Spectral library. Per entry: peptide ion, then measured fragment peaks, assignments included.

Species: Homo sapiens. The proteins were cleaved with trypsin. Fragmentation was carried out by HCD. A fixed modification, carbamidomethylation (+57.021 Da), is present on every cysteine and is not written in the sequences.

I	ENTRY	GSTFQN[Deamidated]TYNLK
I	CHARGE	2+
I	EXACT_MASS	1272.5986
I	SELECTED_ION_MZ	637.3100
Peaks
120.081: 39 F immonium
120.087: 3
129.102: 9 y1-H2O
130.086: 10 y1-NH3
139.430: 4
147.113: 13 y1
160.324: 5
169.096: 6
180.531: 5
186.669: 5
189.565: 5
200.102: 6
203.118: 7
210.087: 10
221.128: 11 internal TF-CO
228.097: 36 b3-H2O
231.112: 7 internal TF-H2O
247.109: 6
248.908: 5
249.123: 8 internal TF
260.196: 35 y2
276.133: 13 internal FQ
294.951: 73
329.160: 9
330.146: 8
347.170: 12
350.223: 6
359.168: 8
365.183: 8
374.239: 11 y3
375.166: 14 b4-H2O
389.175: 5
413.165: 6
503.217: 6 b5-H2O
537.304: 25 y4
538.299: 7
556.274: 12 y9-H2O(2+)
736.826: 8
753.380: 100 y6
863.438: 9 y7-H2O
864.405: 58 y7-NH3
881.439: 32 y7
979.545: 14
1028.501: 13 y8
How sure: 0.90

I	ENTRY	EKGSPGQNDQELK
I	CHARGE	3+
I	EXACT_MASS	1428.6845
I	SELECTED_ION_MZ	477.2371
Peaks
129.067: 11
129.103: 41 y1-H2O
130.087: 23 y1-NH3
134.077: 3
140.124: 3
147.113: 35 y1
152.668: 3
155.082: 3 internal PG
157.517: 3
172.109: 5
177.839: 3
192.808: 4
215.140: 4
218.124: 4
222.124: 18
226.083: 8
227.128: 47
240.135: 24 b2-H2O
241.124: 8 b5-H2O(2+)
242.187: 6 y2-H2O
244.093: 5 internal DQ
253.551: 4
258.109: 4 internal QE
258.147: 5 b2
260.198: 44 y2
269.637: 17 b6-H2O(2+)
278.149: 5
279.146: 7
283.112: 4
283.141: 30 internal PGQ
301.145: 8
354.180: 4
366.178: 36
371.230: 24 y3-H2O
380.856: 6
384.189: 100 b4-H2O
389.242: 5 y3
394.212: 19
402.199: 9 b4
428.715: 7 y7-H2O(2+)
435.116: 6
452.137: 5
463.229: 6
470.157: 5
481.282: 6
487.180: 10 internal NDQE
495.183: 5
499.287: 6 y4-H2O
500.274: 39 y4-NH3
506.244: 9 y9-NH3(2+)
512.213: 6 internal PGQND
517.300: 24 y4
520.255: 26
538.264: 27 b6-H2O
555.291: 26
573.295: 16
598.220: 6
632.327: 44 y5
666.319: 7 b7-H2O
729.345: 26 y6-NH3
746.372: 78 y6
840.375: 6
857.401: 7 y7-NH3
897.400: 7
How sure: 0.99

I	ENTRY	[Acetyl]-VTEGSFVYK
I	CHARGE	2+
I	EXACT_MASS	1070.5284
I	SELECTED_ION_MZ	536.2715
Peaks
102.055: 2 E immonium
110.071: 2
114.091: 100 a1
116.071: 4
120.081: 9 F immonium
129.102: 8 y1-H2O
130.086: 3 y1-NH3
136.076: 8 Y immonium
144.080: 7
147.113: 10 y1
169.134: 4
170.117: 1
181.097: 3
186.122: 2
187.144: 3
197.128: 6
203.102: 5
207.113: 3
215.139: 28 a2
225.123: 20 b2-H2O
235.827: 1
243.134: 18 b2
255.097: 2
274.099: 2
292.129: 2 internal GSF
292.167: 3 y2-H2O
299.063: 2
310.176: 24 y2
354.165: 5 b3-H2O
391.197: 5 internal GSFV
393.178: 2
403.161: 4
409.245: 8 y3
421.170: 3 internal EGSF
465.736: 2 y8(2+)
474.231: 2
477.275: 1
492.242: 3
498.218: 3 b5-H2O
502.234: 2
504.210: 3
513.253: 1
516.226: 3 b5
520.241: 5
522.217: 3
556.314: 5 y4
593.298: 2
603.277: 3
604.796: 1
621.291: 3
643.340: 4 y5
645.287: 5 b6-H2O
663.307: 2
665.291: 2
700.366: 34 y6
744.424: 2
758.053: 1
811.397: 10 y7-H2O
829.407: 64 y7
850.394: 1
912.452: 4 y8-H2O
930.456: 56 y8
940.444: 3
972.485: 2
How sure: 0.99

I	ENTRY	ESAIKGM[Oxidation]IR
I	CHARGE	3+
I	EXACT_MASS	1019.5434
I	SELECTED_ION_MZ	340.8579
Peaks
110.072: 13
111.045: 4
120.082: 5
126.056: 39
129.103: 89
131.082: 19 internal SA-CO
136.077: 14
147.078: 6
154.051: 6
155.071: 5
157.135: 36 internal AI-CO
159.077: 4 internal SA
171.078: 43
175.120: 26 y1
185.130: 5 internal AI
199.073: 19 b2-H2O
217.084: 5 b2
224.104: 6
227.104: 5
232.005: 4
242.189: 5 internal IK
244.131: 19
247.499: 5
256.005: 11
266.127: 3
270.170: 28
271.178: 4 y2-NH3
272.137: 4
277.097: 6
278.684: 26 y5-CH4SO(2+)
283.025: 3
284.010: 34
285.281: 5
288.205: 7 y2
289.165: 7
299.011: 4
302.170: 48 y5-NH3(2+)
307.518: 4
309.185: 4
310.684: 100 y5(2+)
313.521: 10
323.149: 4
335.226: 6 y6-CH4SO(2+)
355.200: 3
367.226: 72 y6(2+)
370.745: 11 y7-CH4SO(2+)
382.154: 4
388.234: 4
400.161: 3
402.744: 35 y7(2+)
407.803: 5
414.264: 3 y8-CH4SO(2+)
428.265: 65 y4-CH4SO
435.238: 4 y3
436.233: 31
438.276: 4
446.260: 4 y8(2+)
446.761: 7
492.264: 95 y4
494.264: 4
539.332: 4
556.362: 46 y5-CH4SO
620.360: 58 y5
773.117: 4
How sure: 0.99